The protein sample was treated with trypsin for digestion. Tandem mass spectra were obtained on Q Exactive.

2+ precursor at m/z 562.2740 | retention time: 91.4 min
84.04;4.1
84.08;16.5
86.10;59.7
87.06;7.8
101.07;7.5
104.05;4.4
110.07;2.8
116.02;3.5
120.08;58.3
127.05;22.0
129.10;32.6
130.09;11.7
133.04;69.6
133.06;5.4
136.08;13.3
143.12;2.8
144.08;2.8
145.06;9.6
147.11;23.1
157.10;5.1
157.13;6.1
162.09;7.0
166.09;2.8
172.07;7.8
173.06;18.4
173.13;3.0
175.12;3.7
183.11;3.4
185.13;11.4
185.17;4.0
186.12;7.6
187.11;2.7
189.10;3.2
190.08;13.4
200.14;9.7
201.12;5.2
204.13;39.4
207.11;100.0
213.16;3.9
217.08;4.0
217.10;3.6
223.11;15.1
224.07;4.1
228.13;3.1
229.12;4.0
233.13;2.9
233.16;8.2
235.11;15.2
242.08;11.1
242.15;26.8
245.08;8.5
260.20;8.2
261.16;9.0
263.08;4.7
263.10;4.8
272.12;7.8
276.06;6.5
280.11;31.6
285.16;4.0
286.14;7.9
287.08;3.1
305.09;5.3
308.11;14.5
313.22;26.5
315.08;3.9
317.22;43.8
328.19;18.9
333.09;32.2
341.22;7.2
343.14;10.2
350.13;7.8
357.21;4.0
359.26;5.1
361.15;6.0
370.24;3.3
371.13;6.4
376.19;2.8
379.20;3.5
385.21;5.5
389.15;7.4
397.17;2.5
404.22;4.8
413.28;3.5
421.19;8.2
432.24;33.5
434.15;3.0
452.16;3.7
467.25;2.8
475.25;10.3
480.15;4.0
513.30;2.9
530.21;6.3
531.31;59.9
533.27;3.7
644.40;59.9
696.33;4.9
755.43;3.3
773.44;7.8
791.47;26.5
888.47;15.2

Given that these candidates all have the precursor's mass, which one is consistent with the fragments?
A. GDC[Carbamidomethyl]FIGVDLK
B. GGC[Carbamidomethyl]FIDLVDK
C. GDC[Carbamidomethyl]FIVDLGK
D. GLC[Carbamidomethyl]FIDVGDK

The answer is C. Tally of matched b and y ions: 8 for A, 1 for B, 10 for C and 2 for D.

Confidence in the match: 0.99
Fragment ions: 84.08 [imm(K-NH3)], 86.10 [imm(L/I)], 120.08 [imm(F)], 129.10 [y1-H2O], 130.09 [y1-NH3], 133.04 [imm(C(cam))], 145.06 [a2], 147.11 [y1], 173.06 [b2], 186.12 [y2-H2O], 187.11 [y2-NH3], 204.13 [y2], 286.14 [int. DLG], 305.09 [a3], 315.08 [b3-H2O], 317.22 [y3], 328.19 [int. IVD], 333.09 [b3], 385.21 [int. VDLG], 421.19 [int. C[Carbamidomethyl]FI], 432.24 [y4], 452.16 [a4], 467.25 [y8-H2O++], 475.25 [int. FIVD], 480.15 [b4], 513.30 [y5-H2O], 531.31 [y5], 644.40 [y6], 791.47 [y7]
Probable second peptide in the scan: SFDELGDVIK, charge 2, m/z 561.79; its peaks: 235.11 [b2], 260.20 [y2], 350.13 [b3], 359.26 [y3], 773.44 [y7], 888.47 [y8]